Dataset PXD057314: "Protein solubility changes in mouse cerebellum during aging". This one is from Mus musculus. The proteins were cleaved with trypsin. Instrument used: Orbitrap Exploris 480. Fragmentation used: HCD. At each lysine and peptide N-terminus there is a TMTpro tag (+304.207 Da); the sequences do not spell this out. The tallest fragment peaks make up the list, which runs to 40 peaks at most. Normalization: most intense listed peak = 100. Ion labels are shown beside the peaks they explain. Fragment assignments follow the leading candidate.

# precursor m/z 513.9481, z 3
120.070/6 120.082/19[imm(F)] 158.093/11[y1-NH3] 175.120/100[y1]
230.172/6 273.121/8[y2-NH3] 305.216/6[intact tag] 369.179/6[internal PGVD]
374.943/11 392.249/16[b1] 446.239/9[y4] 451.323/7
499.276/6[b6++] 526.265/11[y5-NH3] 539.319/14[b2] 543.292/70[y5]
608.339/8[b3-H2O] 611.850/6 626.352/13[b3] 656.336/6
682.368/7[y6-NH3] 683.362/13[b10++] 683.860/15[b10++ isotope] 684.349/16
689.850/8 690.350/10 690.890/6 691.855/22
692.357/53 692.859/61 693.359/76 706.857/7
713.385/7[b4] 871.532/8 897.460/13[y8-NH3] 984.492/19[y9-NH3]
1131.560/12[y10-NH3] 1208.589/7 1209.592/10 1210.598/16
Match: SFSSQRPGVDR (99%)
Calculated monoisotopic mass: 1538.8126 Da
Precursor mass error: +6.4 ppm
Bond coverage: 7 of 10
Source protein: Protein PRRC2C (Prrc2c, Q3TLH4)
Location: 1514-1524
Organism: Mus musculus
Order not fixed by the main ion series: Q5-R6, G8-D10